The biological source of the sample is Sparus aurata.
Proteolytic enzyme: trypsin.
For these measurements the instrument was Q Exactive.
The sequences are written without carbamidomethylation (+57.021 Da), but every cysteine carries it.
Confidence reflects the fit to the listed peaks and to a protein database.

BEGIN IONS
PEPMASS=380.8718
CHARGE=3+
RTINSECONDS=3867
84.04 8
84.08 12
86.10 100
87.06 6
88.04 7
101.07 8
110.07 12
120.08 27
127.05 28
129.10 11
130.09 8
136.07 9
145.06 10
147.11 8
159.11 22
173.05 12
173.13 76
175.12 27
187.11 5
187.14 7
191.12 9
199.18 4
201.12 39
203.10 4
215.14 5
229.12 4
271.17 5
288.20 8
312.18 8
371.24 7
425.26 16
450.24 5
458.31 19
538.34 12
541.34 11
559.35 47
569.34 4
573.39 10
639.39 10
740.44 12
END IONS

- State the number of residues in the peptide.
  Residues: 10.

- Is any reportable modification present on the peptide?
  No modifications to list.

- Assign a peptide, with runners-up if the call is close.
  GDDITTILHR
Certainty: 99%

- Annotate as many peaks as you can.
  y1 = 175.12, y2 = 312.18, y3 = 425.26, y4 = 538.34, y5 = 639.39, y6 = 740.44, b2 = 173.05, a2 = 145.06, imm(L/I) = 86.10, imm(D) = 88.04, imm(H) = 110.07

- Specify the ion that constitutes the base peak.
  The ion observed at m/z 86.10 is imm(L/I). It represents the immonium ion of leucine or isoleucine.

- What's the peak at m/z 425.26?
  The signal at m/z 425.26 is annotated y3: the last 3 residues (LHR), charge 1+.

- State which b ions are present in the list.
  b2.

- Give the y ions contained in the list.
  y1, y2, y3, y4, y5 and y6.